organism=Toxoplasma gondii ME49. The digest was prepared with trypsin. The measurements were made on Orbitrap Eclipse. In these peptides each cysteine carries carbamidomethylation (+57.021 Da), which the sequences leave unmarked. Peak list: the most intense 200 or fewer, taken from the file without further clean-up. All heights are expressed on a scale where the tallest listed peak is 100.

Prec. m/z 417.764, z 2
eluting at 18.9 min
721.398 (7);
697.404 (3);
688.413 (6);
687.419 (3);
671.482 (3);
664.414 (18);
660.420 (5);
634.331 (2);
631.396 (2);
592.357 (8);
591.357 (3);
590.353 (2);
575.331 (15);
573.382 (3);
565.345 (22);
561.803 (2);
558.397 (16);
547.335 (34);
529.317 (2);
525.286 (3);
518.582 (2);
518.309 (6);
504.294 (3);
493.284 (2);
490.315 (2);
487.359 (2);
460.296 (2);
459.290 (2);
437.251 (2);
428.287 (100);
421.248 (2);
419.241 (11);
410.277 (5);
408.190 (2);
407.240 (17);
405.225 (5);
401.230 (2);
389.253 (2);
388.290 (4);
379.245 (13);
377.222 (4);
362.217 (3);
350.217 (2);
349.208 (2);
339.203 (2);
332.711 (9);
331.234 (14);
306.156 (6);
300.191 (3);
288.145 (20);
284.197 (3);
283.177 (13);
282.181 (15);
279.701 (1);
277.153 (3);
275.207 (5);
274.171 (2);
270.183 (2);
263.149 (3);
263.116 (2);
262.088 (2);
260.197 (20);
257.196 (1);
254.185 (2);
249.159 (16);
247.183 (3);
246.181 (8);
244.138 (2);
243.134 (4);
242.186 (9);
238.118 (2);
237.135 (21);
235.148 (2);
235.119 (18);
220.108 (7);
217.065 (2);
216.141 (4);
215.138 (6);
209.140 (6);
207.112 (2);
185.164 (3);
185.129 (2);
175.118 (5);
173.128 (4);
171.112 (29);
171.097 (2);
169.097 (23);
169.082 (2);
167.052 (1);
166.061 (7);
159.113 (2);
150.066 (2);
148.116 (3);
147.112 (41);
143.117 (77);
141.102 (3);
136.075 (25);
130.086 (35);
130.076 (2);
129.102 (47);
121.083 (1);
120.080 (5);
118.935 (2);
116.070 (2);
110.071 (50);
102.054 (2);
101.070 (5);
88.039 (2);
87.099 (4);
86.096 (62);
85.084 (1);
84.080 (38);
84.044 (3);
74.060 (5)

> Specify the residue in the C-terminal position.
It is lysine (K).

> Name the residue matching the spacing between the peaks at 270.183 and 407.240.
Difference 137.057, in line with histidine (H) (residue mass 137.059).

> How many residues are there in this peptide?
Its length is 8 residues.

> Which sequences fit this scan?
1. GLVHPALK, probability 99%

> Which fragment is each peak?
y4 (428.287); a2 (143.117); immonium L/I (86.096); immonium H (110.071); y1-H2O (129.102); y1 (147.112); immonium K-NH3 (84.080); y1-NH3 (130.086); a6 (547.335); b2 (171.112); PA internal (169.097); y5 (565.345); VH internal (237.135); y2 (260.197); y6 (664.414); HP internal (235.119); b4 (407.240); b6 (575.331); PAL internal (282.181); y3 (331.234); a4 (379.245); y5^2 (283.177); HPAL internal (419.241); y6^2 (332.711); a3 (242.186); VH-CO internal (209.140); HPA internal (306.156); b7 (688.413); a7 (660.420); y4-H2O (410.277); VHPA internal (405.225); immonium L/I M+1 (87.099); PA-CO internal (141.102); y1 M+1 (148.116); b5 (504.294); AL internal (185.129); b3 (270.183); y7^2 (389.253); LVH internal (350.217); immonium K-NH3 M+1 (85.084)